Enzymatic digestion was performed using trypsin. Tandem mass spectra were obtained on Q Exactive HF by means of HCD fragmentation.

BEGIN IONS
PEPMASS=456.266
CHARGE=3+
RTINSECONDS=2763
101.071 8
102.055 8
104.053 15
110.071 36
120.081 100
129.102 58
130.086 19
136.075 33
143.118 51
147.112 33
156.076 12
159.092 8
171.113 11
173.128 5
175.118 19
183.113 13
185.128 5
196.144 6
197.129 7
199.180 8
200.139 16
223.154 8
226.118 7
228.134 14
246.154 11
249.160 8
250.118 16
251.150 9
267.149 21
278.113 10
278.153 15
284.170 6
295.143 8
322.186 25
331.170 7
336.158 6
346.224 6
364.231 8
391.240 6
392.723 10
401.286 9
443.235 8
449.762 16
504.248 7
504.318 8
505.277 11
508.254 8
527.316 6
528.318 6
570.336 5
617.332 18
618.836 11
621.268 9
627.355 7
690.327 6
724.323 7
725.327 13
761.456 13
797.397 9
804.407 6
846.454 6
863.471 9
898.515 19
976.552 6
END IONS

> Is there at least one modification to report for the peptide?
None.

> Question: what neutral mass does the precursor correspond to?
1365.776 Da. Working: subtract the proton mass 1.00728 from the m/z, then multiply by 3.

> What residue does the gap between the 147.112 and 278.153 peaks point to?
Here the gap is 131.041, a match for methionine (M) with its residue mass of 131.040.

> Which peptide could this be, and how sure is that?
INLQHGSLLLMK
Match probability: 99%

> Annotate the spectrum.
101.071 immonium Q, 104.053 immonium M, 110.071 immonium H, 129.102 y1-H2O, 130.086 y1-NH3, 147.112 y1, 200.139 a2, 228.134 b2, 278.153 y2, 391.240 y3, 449.762 y8(2+), 504.318 y4, 505.277 y9-NH3(2+), 570.336 y10(2+), 618.836 y11-NH3(2+), 627.355 y11(2+), 761.456 y7, 846.454 b8-NH3, 863.471 b8, 898.515 y8, 976.552 b9

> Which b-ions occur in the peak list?
b2, b8 and b9.